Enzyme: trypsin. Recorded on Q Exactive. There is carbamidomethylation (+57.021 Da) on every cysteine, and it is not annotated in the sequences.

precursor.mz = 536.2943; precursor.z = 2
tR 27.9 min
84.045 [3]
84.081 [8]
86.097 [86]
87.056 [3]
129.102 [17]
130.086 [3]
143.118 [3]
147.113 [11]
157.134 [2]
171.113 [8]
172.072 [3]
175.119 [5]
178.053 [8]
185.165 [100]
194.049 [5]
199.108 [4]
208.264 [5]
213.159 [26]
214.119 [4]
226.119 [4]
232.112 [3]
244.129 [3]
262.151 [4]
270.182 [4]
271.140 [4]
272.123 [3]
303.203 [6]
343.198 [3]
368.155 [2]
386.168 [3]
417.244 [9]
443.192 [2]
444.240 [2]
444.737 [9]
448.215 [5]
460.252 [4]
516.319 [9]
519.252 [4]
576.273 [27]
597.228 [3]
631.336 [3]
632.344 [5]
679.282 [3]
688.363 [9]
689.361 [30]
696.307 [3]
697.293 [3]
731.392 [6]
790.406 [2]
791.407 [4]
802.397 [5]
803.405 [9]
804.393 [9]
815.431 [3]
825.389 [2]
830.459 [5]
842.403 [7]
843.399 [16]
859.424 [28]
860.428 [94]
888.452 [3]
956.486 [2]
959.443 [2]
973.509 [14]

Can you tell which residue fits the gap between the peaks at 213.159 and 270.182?
The gap equals 57.023 and corresponds to glycine (G), which has a residue mass of 57.021.

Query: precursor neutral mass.
The value is 1070.574 Da, the product of (m/z − 1.00728) and 2.

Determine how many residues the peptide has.
Length: 11 residues.

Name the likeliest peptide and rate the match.
VLGNGDVNGVK
Confidence: 0.99

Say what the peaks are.
| m/z | ion |
|---|---|
| 147.11 | y1 +K |
| 303.20 | y3 +GV |
| 417.24 | y4 +N |
| 516.32 | y5 +V |
| 631.34 | y6 +D |
| 688.36 | y7 +G |
| 802.40 | y8 +N |
| 859.42 | y9 +G |
| 213.16 | b2 +VL |
| 270.18 | b3 +G |
| 129.10 | y1-H2O |
| 130.09 | y1-NH3 |
| 842.40 | y9-NH3 |
| 185.17 | a2 |
| 143.12 | internal-LG-CO |
| 171.11 | internal-LG |
| 172.07 | internal-GN |
| 214.12 | internal-VN |
| 271.14 | internal-VNG |
| 272.12 | internal-GDV |
| 386.17 | internal-NGDV |
| 84.08 | Imm-K-NH3 |
| 86.10 | Imm-L/I |
| 87.06 | Imm-N |

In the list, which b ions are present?
b2 and b3.

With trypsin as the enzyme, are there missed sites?
There are none.

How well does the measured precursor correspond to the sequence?
Referenced to the computed m/z of 536.2933, the error is +1.9 ppm.